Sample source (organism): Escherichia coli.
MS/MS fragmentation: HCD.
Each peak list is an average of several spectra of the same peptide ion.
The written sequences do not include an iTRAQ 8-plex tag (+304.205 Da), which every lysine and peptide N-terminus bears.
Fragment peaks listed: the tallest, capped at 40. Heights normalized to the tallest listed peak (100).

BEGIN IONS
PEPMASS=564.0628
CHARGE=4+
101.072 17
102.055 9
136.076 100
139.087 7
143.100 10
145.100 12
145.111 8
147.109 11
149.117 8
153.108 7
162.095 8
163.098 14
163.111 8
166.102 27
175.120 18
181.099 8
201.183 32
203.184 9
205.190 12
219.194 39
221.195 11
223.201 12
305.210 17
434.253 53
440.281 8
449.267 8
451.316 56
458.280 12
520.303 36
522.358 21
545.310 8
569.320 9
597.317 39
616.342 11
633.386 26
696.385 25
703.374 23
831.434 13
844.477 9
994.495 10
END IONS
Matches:
  SGALAGTVLNDAN[Deamidated]NQAK | 30%
  SGALAGTVLN[Deamidated]DANNQAK | 30%
  SGALAGTVLNDANN[Deamidated]QAK | 25%
The fragments leave the site open.
Organism: Escherichia coli
What each peak is, assuming the first: 101.072: immonium Q, 305.210: intact tag, 449.267: b2, 451.316: y1, 520.303: b3, 522.358: y2, 633.386: b4, 696.385: y10^2, 844.477: b7-18